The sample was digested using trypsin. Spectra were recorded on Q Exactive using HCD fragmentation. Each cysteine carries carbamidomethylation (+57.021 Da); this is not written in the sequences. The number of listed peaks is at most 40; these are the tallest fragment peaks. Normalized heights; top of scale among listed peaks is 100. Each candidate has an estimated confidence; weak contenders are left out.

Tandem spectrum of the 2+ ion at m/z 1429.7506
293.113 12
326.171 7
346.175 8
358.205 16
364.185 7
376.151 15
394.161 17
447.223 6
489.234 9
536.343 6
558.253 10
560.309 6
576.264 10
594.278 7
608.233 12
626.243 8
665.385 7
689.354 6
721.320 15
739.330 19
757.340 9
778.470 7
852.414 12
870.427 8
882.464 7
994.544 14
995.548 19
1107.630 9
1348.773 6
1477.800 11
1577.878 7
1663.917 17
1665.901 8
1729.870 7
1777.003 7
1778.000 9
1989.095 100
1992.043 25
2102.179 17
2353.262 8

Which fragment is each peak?
* 536.34 = y4
* 665.39 = y5
* 778.47 = y6
* 994.54 = y8
* 1107.63 = y9
* 1348.77 = y11
* 1663.92 = y14
* 1777.00 = y15
* 1989.10 = y17
* 2102.18 = y18
* 293.11 = b2
* 394.16 = b3
* 594.28 = b5
* 757.34 = b6
* 870.43 = b7
* 376.15 = b3-18
* 489.23 = b4-18
* 576.26 = b5-18
* 739.33 = b6-18
* 852.41 = b7-18
* 326.17 = LPD internal
* 346.18 = LSY-18 internal
* 364.19 = LSY internal
* 1778.00 = y15 iso1

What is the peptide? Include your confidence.
YETLSYLPDLSVEQLLSEIEYLLK, 0.99

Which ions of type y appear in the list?
y4, y5, y6, y8, y9, y11, y14, y15, y17 and y18.